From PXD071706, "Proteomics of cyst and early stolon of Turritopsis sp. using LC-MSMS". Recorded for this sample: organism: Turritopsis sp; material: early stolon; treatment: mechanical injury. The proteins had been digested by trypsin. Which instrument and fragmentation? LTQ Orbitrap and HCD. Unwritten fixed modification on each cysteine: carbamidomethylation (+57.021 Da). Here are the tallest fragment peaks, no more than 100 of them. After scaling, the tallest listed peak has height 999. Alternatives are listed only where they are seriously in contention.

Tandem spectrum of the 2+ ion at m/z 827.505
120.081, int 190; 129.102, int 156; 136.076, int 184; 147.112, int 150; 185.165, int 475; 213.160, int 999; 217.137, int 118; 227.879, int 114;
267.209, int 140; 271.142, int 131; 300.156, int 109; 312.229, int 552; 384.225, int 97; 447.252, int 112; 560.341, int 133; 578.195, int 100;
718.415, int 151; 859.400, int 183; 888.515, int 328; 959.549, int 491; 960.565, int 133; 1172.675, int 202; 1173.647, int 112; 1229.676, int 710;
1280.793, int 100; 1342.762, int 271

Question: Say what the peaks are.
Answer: 147.112 is y1 +K; 447.252 is y4 +QTA; 560.341 is y5 +I; 718.415 is y7 +SA; 888.515 is y9 +GL; 959.549 is y10 +A; 1172.675 is y13 +GGV; 1229.676 is y14 +G; 1342.762 is y15 +I; 213.160 is b2 +VL; 312.229 is b3 +V; 129.102 is y1-H2O; 185.165 is a2; 271.142 is int(GGGV)

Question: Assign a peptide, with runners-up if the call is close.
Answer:
- VLVIGGGVAGLSAIQTAK (confident)

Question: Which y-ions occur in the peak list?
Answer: y1, y4, y5, y7, y9, y10, y13, y14 and y15.

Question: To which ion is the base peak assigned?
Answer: mz=213.160; ion=b2; description=the first 2 residues (VL), charge 1+